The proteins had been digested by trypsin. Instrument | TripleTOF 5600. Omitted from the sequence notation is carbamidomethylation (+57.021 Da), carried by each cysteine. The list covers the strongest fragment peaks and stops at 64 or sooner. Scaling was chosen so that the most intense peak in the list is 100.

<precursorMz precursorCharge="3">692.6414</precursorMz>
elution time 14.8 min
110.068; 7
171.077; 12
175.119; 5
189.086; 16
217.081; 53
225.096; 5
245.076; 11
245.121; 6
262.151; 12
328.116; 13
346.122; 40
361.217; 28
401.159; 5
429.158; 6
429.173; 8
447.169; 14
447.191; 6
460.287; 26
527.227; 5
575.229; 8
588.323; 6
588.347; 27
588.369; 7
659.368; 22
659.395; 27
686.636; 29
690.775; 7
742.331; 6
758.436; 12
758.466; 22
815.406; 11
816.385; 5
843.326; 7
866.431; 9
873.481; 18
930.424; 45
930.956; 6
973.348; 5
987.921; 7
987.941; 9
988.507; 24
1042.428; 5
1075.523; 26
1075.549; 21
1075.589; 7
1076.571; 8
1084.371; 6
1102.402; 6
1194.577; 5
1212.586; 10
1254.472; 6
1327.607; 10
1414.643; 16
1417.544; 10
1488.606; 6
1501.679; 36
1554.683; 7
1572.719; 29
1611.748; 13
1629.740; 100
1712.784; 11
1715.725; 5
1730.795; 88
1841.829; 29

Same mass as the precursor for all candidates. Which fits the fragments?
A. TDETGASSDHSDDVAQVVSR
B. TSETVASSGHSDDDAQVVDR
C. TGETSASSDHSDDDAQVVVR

Candidate A. Tally of matched b and y ions: 25 for A, 3 for B and 2 for C.

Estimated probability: 99%
Matched peaks: y1 (175.119), a2 (189.086), b2 (217.081), int. HS (225.096), int. DE (245.076), y2-NH3 (245.121), y2 (262.151), b3-H2O (328.116), b3 (346.122), y3 (361.217), b4-H2O (429.158), b4 (447.169), y4 (460.287), b6 (575.229), y5 (588.347), y6 (659.395), p-H2O³⁺ (686.636), y14-H2O²⁺ (742.331), y7 (758.466), y8 (873.481), y18²⁺ (930.424), y19²⁺ (987.941), y9 (988.507), y10 (1075.549), y11-H2O (1194.577), y11 (1212.586), y12 (1327.607), y13 (1414.643), b14 (1417.544), y14 (1501.679), y15 (1572.719), y16-H2O (1611.748), y16 (1629.740), y17-H2O (1712.784), b17 (1715.725), y17 (1730.795), y18-H2O (1841.829)